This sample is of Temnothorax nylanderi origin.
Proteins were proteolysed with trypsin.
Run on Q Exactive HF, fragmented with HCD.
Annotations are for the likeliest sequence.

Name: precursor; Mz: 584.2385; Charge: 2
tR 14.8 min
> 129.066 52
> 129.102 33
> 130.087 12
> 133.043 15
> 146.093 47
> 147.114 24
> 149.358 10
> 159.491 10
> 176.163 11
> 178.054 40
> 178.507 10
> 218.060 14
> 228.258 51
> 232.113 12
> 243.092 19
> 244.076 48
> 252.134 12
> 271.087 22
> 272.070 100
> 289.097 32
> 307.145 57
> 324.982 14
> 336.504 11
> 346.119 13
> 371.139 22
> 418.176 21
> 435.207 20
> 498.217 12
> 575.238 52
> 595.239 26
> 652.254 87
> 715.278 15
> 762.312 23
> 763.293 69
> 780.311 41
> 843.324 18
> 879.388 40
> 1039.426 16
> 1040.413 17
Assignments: y1-H2O (129.102), y1-NH3 (130.087), imm(C(cam)) (133.043), y1 (147.114), int(GC[+57.0215]) (218.060), b2-H2O (271.087), b2-NH3 (272.070), b2 (289.097), y2 (307.145), int(QGC[+57.0215]) (346.119), b3-NH3 (371.139), y3-NH3 (418.176), y3 (435.207), b4-H2O (498.217), precursor-H2O^2+ (575.238), y4 (595.239), y5 (652.254), b6-H2O (715.278), y6-NH3 (763.293), y6 (780.311), b7-H2O (843.324), y7 (879.388), y8 (1039.426)
Rank 1: QC[+57.0215]VQGC[+57.0215]QC[+57.0215]K
Confidence: 0.99
Theoretical neutral mass: 1166.4631 Da
Error: -0.5 ppm
Backbone bonds with an ion: 8 of 8
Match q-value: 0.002
Protein match: Chymotrypsin inhibitor-like (LOC112456749, A0A6J1PZB4)
Residues: 55-63
Precursor neutral mass: 1166.462 Da
Order not shown by the fragments: none